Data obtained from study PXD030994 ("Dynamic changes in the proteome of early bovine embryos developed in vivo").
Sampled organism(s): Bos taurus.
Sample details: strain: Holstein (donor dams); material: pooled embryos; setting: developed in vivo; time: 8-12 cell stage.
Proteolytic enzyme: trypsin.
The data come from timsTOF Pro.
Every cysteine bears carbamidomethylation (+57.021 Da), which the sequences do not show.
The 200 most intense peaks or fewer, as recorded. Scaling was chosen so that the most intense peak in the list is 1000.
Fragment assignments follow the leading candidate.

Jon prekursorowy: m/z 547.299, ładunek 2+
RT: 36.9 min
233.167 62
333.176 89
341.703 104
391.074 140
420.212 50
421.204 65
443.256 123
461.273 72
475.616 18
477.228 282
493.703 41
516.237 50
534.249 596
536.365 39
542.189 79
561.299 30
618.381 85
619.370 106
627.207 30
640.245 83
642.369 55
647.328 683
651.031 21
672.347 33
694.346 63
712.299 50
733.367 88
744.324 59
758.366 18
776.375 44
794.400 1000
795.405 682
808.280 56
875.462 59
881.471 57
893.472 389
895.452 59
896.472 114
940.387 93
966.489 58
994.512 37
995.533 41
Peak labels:
- y3 +EGK, 333.176
- y4 +S, 420.212
- y5 +G, 477.228
- y6 +G, 534.249
- y7 +L, 647.328
- y8 +F, 794.400
- y9 +V, 893.472
- y10 +T, 994.512
- y6-18, 516.237
- y9-18, 875.462
- int(TVFL), 461.273
- y8 13C, 795.405
Proposed peptides:
1. VTVFLGGSEGK	99%
PTMs: none | Matched intensity: 68% | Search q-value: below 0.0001 | Taxon: Bos taurus | Observed mass: 1092.583 Da